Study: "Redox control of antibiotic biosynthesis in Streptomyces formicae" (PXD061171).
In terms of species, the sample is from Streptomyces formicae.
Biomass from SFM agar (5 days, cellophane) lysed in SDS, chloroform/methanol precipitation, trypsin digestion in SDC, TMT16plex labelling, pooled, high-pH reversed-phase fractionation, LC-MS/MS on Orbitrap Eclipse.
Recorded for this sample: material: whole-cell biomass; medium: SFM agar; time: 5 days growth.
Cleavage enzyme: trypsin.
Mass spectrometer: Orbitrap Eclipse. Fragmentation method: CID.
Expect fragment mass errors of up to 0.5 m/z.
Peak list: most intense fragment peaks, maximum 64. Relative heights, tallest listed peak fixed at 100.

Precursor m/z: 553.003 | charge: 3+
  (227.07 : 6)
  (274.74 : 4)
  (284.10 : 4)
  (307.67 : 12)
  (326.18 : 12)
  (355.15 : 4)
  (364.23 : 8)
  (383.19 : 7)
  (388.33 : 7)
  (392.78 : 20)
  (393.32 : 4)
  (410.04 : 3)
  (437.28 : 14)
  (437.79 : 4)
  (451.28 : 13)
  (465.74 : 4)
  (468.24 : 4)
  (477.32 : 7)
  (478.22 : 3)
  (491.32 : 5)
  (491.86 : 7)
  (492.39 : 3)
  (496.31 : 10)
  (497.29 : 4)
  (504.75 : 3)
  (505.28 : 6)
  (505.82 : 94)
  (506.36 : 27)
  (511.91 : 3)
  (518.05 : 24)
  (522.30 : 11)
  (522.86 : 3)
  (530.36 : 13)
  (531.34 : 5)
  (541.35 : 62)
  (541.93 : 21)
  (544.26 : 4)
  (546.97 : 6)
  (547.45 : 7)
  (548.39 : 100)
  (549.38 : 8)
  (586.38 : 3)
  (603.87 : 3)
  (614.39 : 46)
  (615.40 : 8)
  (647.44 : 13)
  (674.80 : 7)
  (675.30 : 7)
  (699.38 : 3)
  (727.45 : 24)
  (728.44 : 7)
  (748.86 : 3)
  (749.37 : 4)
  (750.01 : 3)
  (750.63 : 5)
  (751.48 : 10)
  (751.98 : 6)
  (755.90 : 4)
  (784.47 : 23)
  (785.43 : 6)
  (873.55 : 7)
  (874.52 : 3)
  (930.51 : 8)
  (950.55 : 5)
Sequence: (tmtpro)-TAHLGPEVPK(tmtpro) - confident, 99%
Molecular formula: C63[13C]14H127N15[15N]4O20 | Theoretical neutral mass: 1655.9856 Da | Matched intensity: 58% | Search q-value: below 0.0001 | Protein match: Peptidase S8/S53 domain-containing protein (KY5_3092, A0A291Q8I4) | Position in protein: 758-767 | Measured neutral mass: 1655.987 Da | Order not shown by the fragments: T1-A2, P6-E7
Labelled peaks: y2 = 548.39, b7++ = 505.82, b3 = 614.39, b4 = 727.45, b5 = 784.47, b5++ = 392.78, y5++ = 437.28, y2-H2O = 530.36, y1 = 451.28, y3 = 647.44, b3++ = 307.67, y7++ = 522.30, b4++ = 364.23, y6 = 930.51, b3 iso1 = 615.40, y2 iso1 = 549.38, b2 = 477.32, y5 = 873.55, b4 iso1 = 728.44, b5 iso1 = 785.43, b9++ = 603.87, y5 iso1 = 874.52, a3 = 586.38